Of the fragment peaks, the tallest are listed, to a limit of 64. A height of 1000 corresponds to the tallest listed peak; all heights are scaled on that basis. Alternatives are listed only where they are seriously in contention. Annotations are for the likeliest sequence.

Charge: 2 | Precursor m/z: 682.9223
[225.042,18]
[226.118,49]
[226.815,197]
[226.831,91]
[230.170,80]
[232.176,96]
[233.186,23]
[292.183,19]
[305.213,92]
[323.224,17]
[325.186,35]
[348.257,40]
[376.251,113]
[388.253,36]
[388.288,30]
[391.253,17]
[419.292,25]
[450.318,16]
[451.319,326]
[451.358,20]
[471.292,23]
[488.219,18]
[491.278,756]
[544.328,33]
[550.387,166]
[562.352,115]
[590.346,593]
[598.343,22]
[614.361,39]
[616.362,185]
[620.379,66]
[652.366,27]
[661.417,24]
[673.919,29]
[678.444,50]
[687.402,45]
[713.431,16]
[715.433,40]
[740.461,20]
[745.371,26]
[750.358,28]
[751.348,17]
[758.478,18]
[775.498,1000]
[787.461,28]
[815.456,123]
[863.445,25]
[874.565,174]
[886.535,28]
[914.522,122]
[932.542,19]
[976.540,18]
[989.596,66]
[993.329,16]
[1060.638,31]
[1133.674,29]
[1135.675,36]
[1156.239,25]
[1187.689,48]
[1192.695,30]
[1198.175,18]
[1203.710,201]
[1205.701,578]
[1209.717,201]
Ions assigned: 451.32 y1, 550.39 y2, 678.44 y3, 775.50 y4, 388.25 y4^2+, 874.57 y5, 989.60 y6, 376.25 b1, 491.28 b2, 590.35 b3, 687.40 b4, 815.46 b5, 914.52 b6, 661.42 y3-NH3, 758.48 y4-NH3, 348.26 a1, 562.35 a3, 787.46 a5, 886.54 a6, 673.92 prec-H2O^2+, 226.12 int(PQ), 325.19 int(VPQ), 305.21 tag ion
Assignment: [+304.2071]-ADVPQVK[+304.2071] (confidence 0.99)
PTMs: a TMTpro tag on the N-terminus and a TMTpro tag on K7
Molecular formula: C49[13C]14H107N11[15N]4O17
Monoisotopic mass: 1363.8320 Da
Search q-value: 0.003
Specificity: one end was not made by the enzyme
Stretches of unproven order: none

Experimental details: Digestion of the proteins employed trypsin. Acquisition was done on Orbitrap Fusion Lumos.